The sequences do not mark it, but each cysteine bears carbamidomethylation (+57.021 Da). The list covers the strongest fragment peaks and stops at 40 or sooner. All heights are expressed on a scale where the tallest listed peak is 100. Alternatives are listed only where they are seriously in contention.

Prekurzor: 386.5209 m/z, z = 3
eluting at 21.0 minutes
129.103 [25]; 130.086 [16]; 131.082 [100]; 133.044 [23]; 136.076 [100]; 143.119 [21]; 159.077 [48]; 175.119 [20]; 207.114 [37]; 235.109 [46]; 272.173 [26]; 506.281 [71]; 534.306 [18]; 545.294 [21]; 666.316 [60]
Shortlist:
* SAYAVCPHPR (confident)
Mods: only the fixed ones; Molecular formula: C50H76N16O14S; Theoretical neutral mass: 1156.5448 Da; Intensity explained: 84%; Taxon: Aspergillus oryzae; Precursor neutral mass: 1156.541 Da; Specificity: one end was not made by the enzyme; Residues whose order the peaks leave open: S1-A2, Y3-V5, P7-H8
Peak labels:
129.103 [25] (?); 130.086 [16] (?); 131.082 [100] (a2+); 133.044 [23] (C(cam) immonium); 136.076 [100] (Y immonium); 143.119 [21] (?); 159.077 [48] (b2+); 175.119 [20] (y1+); 207.114 [37] (AY-CO internal); 235.109 [46] (AY internal); 272.173 [26] (y2+); 506.281 [71] (y4+); 534.306 [18] (?); 545.294 [21] (?); 666.316 [60] (y5+)

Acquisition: Species listed for the study: Lathyrus oleraceus and Aspergillus oryzae RIB40. Sample conditions: material: aqueous extract of colonized pea; time: 7 days; medium: whole yellow pea (solid-state fermentation). Proteolysis: trypsin. These spectra were measured on Orbitrap Exploris 480.